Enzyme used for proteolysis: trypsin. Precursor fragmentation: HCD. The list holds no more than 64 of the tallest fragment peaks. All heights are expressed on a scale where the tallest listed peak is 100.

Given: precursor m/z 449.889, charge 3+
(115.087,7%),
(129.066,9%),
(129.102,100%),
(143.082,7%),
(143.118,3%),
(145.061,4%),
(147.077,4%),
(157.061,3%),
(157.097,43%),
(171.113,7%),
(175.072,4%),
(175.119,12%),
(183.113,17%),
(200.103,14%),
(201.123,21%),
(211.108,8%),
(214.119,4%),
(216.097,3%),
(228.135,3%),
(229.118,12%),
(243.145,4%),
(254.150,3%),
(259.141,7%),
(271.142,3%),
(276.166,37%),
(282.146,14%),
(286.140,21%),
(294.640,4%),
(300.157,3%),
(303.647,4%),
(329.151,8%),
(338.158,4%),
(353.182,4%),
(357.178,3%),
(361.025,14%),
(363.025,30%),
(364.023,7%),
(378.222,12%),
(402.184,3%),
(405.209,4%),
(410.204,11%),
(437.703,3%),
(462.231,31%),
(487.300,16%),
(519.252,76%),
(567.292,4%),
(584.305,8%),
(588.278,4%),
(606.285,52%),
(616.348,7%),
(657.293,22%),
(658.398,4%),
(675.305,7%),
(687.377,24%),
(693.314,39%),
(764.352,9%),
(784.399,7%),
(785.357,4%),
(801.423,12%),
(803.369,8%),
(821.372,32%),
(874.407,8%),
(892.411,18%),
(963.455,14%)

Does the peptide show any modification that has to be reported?
None to report.

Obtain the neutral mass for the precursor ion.
The value is 1346.645 Da, the product of (m/z − 1.00728) and 3.

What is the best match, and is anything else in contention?
#1 GVEVAAGASSGGETR | confident, 99%

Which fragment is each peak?
129.10 a2
519.25 y5
606.29 y6
157.10 b2
693.31 y7
276.17 y2
821.37 y9
462.23 y4
286.14 b3
201.12 int VE-CO
892.41 y10
200.10 int AAG
282.15 int EVA-H2O
963.46 y11
175.12 y1
229.12 int VE
129.07 int AG
764.35 y8
584.31 b7
874.41 y10-H2O
803.37 y9-H2O
211.11 int VE-H2O
675.31 y7-H2O
259.14 y2-NH3
171.11 int VA
115.09 int AA-CO
143.08 int AA
294.64 y6-H2O^2
588.28 y6-H2O
145.06 int SG
303.65 y6^2
405.21 y3
175.07 int SS
147.08 int SS-CO
338.16 y7-H2O^2
402.18 y9-H2O^2
143.12 int VA-CO
437.70 y10-H2O^2
216.10 int GAS
157.06 int SS-H2O
271.14 int AAGA
300.16 int EVA

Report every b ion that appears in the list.
b2, b3 and b7.

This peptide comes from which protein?
Tumor necrosis factor receptor superfamily member 19L (RELT, Q969Z4), residues 131 to 145.

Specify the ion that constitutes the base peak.
The peak at m/z 129.102 is the ion a2, which here means the first 2 residues (GV), charge 1+, minus CO.

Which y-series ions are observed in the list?
y1, y2, y3, y4, y5, y6, y7, y8, y9, y10 and y11.